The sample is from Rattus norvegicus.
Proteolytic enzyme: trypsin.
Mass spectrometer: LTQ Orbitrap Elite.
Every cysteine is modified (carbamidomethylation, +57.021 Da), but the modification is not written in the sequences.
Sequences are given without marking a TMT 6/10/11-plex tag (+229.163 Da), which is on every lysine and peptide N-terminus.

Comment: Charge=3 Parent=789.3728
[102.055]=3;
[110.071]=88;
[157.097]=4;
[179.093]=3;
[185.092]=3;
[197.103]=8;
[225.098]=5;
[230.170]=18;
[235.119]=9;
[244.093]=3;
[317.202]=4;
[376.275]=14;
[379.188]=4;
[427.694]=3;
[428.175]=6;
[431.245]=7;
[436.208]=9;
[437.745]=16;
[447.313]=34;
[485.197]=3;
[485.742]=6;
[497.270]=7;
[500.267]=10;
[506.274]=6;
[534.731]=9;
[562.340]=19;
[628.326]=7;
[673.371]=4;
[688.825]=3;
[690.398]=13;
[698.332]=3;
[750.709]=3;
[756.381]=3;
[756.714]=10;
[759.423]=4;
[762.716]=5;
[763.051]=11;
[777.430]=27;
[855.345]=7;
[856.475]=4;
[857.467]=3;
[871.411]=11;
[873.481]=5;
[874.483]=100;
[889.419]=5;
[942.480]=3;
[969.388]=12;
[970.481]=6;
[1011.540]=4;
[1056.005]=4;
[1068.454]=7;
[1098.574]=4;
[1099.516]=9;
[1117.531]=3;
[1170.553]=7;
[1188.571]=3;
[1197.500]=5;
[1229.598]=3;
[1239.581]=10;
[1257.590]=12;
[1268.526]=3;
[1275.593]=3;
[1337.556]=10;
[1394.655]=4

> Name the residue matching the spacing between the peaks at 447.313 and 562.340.
Here the gap is 115.027, a match for aspartate (D) with its residue mass of 115.027.

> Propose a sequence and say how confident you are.
SNS[Phospho]QENVEASHPSQDAK
Probability correct: 98%
Other contenders: none

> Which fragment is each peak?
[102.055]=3 Imm-E;
[110.071]=88 Imm-H;
[157.097]=4 internal PS-CO;
[179.093]=3 ?;
[185.092]=3 internal PS;
[197.103]=8 internal SH-CO;
[225.098]=5 internal SH;
[230.170]=18 cleaved tag;
[235.119]=9 internal HP;
[244.093]=3 internal EN;
[317.202]=4 b1;
[376.275]=14 y1;
[379.188]=4 ?;
[427.694]=3 ?;
[428.175]=6 internal PSQD;
[431.245]=7 b2;
[436.208]=9 ?;
[437.745]=16 y6 2+;
[447.313]=34 y2;
[485.197]=3 ?;
[485.742]=6 ?;
[497.270]=7 y7-H2O 2+;
[500.267]=10 b3-H3PO4;
[506.274]=6 y7 2+;
[534.731]=9 ?;
[562.340]=19 y3;
[628.326]=7 b4-H3PO4;
[673.371]=4 y4-NH3;
[688.825]=3 ?;
[690.398]=13 y4;
[698.332]=3 ?;
[750.709]=3 ?;
[756.381]=3 y12 2+;
[756.714]=10 precursor-H3PO4 3+;
[759.423]=4 y5-H2O;
[762.716]=5 ?;
[763.051]=11 ?;
[777.430]=27 y5;
[855.345]=7 b5;
[856.475]=4 y6-H2O;
[857.467]=3 ?;
[871.411]=11 b6-H3PO4;
[873.481]=5 ?;
[874.483]=100 y6;
[889.419]=5 ?;
[942.480]=3 ?;
[969.388]=12 b6;
[970.481]=6 b7-H3PO4;
[1011.540]=4 y7;
[1056.005]=4 ?;
[1068.454]=7 b7;
[1098.574]=4 y8;
[1099.516]=9 b8-H3PO4;
[1117.531]=3 ?;
[1170.553]=7 b9-H3PO4;
[1188.571]=3 ?;
[1197.500]=5 b8;
[1229.598]=3 ?;
[1239.581]=10 ?;
[1257.590]=12 b10-H3PO4;
[1268.526]=3 b9;
[1275.593]=3 ?;
[1337.556]=10 b10-H2O;
[1394.655]=4 b11-H3PO4

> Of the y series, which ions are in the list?
y1, y2, y3, y4, y5, y6, y7, y8 and y12.

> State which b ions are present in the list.
b1, b2, b5, b6, b7, b8 and b9.

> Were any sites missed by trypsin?
No.

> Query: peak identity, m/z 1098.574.
Identity of m/z 1098.574: y8 - the last 8 residues (SHPSQDAK), charge 1+.